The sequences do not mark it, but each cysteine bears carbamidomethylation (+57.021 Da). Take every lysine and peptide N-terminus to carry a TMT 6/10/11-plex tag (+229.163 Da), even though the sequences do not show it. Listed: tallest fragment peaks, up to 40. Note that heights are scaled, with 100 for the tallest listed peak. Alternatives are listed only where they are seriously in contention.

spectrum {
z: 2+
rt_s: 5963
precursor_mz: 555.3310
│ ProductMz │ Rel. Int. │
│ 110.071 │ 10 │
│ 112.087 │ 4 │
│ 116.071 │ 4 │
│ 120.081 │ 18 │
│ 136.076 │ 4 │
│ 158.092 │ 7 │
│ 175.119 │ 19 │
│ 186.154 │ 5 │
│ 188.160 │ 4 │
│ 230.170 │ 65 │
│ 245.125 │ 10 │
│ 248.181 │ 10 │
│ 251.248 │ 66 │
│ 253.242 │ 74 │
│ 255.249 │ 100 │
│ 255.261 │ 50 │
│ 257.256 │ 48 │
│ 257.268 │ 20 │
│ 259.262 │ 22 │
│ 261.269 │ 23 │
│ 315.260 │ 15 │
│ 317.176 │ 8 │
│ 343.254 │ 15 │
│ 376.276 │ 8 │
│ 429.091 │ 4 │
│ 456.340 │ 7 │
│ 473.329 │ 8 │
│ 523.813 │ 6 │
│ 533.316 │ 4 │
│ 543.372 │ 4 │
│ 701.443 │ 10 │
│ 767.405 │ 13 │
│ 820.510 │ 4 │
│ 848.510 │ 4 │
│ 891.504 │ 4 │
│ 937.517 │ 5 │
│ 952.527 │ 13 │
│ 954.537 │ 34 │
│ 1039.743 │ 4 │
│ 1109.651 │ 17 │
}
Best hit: ILSTGFSR - 99%
PTMs: only the fixed ones
Bonds covered: 6 of 7
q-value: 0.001
Precursor neutral mass: 1108.647 Da
Residues whose order the peaks leave open: T4-G5
Labelled peaks: {"230.17": "intact tag", "175.12": "y1", "120.08": "immonium F", "1109.65": "precursor", "343.25": "b1", "315.26": "a1", "767.41": "y7", "245.13": "y2-NH3", "701.44": "b5", "456.34": "b2", "158.09": "y1-NH3", "543.37": "b3", "112.09": "immonium R-NH3", "848.51": "b6", "820.51": "a6"}

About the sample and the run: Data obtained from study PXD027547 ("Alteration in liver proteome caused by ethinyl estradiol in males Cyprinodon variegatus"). Sample species: Cyprinodon variegatus. Conditions of this sample: run type: fraction series; material: liver; sex: male; TMT mix: 5 ethinyl estradiol 100 ng/L pools and 5 solvent control (DMSO) pools; time: 7 days exposure. Protein digestion was performed with trypsin. Instrument used: LTQ Orbitrap Elite.